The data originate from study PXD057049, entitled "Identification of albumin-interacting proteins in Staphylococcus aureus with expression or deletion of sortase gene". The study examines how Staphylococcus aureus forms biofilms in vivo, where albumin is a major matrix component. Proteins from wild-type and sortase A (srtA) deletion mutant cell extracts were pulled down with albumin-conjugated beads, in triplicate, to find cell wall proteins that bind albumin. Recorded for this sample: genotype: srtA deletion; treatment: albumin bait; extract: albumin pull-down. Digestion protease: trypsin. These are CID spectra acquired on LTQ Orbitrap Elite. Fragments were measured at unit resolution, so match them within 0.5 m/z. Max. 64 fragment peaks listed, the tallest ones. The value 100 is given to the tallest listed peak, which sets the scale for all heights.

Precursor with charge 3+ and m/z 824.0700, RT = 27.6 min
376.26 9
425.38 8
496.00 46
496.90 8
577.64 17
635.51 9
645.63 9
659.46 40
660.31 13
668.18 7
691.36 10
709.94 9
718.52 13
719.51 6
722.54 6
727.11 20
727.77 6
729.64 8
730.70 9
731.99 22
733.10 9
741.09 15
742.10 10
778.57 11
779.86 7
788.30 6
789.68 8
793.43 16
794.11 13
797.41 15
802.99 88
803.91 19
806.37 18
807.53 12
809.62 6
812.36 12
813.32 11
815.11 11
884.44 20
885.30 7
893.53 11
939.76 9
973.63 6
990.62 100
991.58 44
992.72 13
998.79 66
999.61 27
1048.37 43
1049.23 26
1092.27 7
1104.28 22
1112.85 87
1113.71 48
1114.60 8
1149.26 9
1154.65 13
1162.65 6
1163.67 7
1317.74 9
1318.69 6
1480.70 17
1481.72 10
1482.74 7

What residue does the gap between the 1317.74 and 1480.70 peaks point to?
It works out to 162.96, which fits tyrosine (Y) (residue mass 163.06).

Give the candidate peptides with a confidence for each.
* M(ox)VEVTQGAHANYYPGNSPLHLR (0.99)

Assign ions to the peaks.
b3 376.26 | y3 425.38 | y9(2+) 496.00 | b11(2+) or y10(2+) 577.64 | y5 635.51 | b12(2+) 659.46 | y6 722.54 | b13-18(2+) 731.99 | b13(2+) 741.09 | b14(2+) 789.68 | y16(2+) 884.44 | y8 893.53 | y9-17 973.63 | y9 990.62 | y9 M+1 991.58 | y18(2+) 998.79 | y19(2+) 1048.37 | b20(2+) 1092.27 | y20(2+) 1112.85 | b11 1154.65 | b12 1317.74 | b12 M+1 1318.69 | b13 1480.70 | b13 M+1 1481.72